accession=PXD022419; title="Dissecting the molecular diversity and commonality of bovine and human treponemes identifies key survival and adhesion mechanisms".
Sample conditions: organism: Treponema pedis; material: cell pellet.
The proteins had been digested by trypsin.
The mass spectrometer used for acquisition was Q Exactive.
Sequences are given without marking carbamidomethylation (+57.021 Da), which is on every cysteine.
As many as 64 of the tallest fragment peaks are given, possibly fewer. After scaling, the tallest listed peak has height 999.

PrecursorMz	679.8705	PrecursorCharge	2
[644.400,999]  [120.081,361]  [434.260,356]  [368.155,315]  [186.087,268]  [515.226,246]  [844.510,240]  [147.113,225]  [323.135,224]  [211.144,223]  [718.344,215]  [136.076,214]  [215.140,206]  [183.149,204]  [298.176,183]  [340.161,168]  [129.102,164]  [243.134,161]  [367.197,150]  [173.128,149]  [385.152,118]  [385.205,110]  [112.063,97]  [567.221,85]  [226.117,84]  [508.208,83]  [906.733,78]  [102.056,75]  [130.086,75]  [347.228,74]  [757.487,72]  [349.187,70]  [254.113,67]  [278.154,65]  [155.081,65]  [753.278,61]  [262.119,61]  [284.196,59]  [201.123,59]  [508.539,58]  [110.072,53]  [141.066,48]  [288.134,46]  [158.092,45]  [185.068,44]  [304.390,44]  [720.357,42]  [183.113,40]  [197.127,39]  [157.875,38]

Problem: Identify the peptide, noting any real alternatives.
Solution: [-17.0265]-QAANFSIPISSIK [99%]

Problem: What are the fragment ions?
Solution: {"120.081": "Imm-F", "129.102": "y1-H2O+", "130.086": "y1-NH3+", "147.113": "y1+", "155.081": "a2+", "158.092": "int. AN-CO", "173.128": "int. SI-CO", "183.113": "int. SI-H2O", "183.149": "int. IP-CO", "186.087": "int. AN", "201.123": "int. SI", "211.144": "int. IP", "226.117": "a3+", "254.113": "b3+", "262.119": "int. NF", "298.176": "int. SIP", "340.161": "a4+", "347.228": "y3+", "368.155": "b4+", "385.205": "int. PISS", "434.260": "y4+", "515.226": "b5+", "644.400": "y6+", "757.487": "y7+", "844.510": "y8+"}

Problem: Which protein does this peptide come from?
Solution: Trypsin domain-containing protein (TPE_2799, S6A5D3, Treponema pedis), residues 230 to 242.

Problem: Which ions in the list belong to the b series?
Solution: b3, b4 and b5.